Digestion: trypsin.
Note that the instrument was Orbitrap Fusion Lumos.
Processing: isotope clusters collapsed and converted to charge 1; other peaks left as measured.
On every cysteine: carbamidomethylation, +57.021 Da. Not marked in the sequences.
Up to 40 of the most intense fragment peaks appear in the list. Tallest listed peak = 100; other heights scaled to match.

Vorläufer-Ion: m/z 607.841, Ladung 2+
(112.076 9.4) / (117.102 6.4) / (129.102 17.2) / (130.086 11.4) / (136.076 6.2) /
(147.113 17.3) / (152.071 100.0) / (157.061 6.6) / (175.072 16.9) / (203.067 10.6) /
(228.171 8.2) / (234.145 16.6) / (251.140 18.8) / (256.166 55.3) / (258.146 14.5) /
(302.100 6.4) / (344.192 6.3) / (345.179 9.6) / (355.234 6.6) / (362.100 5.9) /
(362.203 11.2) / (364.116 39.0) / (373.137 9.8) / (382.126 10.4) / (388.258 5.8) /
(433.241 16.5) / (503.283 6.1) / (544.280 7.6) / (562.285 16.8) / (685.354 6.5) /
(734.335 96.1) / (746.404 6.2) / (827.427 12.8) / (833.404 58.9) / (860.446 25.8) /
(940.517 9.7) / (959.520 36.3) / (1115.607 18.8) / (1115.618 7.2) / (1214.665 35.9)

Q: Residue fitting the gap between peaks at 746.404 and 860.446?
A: A residue mass of 114.043, that of asparagine (N), matches the observed gap of 114.042.

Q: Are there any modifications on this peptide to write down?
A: Yes, record formylation on K2.

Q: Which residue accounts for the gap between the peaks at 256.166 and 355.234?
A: The residue matching the gap of 99.068 is valine (V), residue mass 99.068.

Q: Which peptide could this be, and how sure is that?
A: VK[Formyl]VNKDDIQK
Reliability: highly likely

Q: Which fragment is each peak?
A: y1 147.11; y3 388.26; y4 503.28; y6 746.40; y7 860.45; y8 959.52; y9 1115.61; b2 256.17; b3 355.23; b7 827.43; b8 940.52; y1-H2O 129.10; y1-NH3 130.09; y2-NH3 258.15; a2 228.17